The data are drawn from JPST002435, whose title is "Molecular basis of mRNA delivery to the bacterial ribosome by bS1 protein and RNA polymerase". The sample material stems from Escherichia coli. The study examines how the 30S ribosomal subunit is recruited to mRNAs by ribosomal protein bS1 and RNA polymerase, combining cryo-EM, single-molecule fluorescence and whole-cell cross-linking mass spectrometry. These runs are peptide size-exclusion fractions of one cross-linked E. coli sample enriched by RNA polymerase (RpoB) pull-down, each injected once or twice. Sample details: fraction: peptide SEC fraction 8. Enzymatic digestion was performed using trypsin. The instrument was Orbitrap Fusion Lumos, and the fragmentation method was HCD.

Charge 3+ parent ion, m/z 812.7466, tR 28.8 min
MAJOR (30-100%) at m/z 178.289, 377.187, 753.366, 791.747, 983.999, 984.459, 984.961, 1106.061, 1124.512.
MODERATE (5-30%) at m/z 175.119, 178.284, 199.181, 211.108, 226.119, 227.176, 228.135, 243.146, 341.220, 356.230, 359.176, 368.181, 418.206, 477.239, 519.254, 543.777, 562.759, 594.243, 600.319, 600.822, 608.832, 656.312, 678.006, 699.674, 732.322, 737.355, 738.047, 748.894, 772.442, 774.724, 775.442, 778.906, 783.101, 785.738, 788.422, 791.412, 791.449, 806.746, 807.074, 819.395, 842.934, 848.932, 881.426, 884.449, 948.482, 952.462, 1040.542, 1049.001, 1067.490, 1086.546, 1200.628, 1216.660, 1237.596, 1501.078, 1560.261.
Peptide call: ILNKPMNM[Oxidation]QLLGDAQPHTGGER (low) or ILNKPM[Oxidation]NMQLLGDAQPHTGGER (low)
The peaks do not settle the modification site.
Protein match: ATP-dependent RNA helicase DeaD (deaD, Q8XA87) | Residues: 550-571 | Organism: Escherichia coli
Labelled peaks (best match): 175.119 (y(1)), 418.206 (y(4)), 519.254 (y(5)), 656.312 (y(6)), 753.366 (y(7)), 377.187 (y(7)²⁺), 881.426 (y(8)), 952.462 (y(9)), 1067.490 (y(10)), 1124.512 (y(11)), 562.759 (y(11)²⁺), 1237.596 (y(12)), 984.459 (y(18)²⁺), 737.355 (y(20)³⁺), 227.176 (b(2)), 341.220 (b(3)), 1086.546 (b(9)), 543.777 (b(9)²⁺), 600.319 (b(10)²⁺), 368.181 (y(7)-H2O²⁺), 199.181 (a(2)), 791.412 (prec-CH4SO³⁺), 806.746 (prec-H2O³⁺), 807.074 (prec-NH3³⁺), 356.230 (LNK internal), 600.822 (b(10)²⁺ M+1), 791.747 (prec-CH4SO³⁺ M+1), 984.961 (y(18)²⁺ M+1)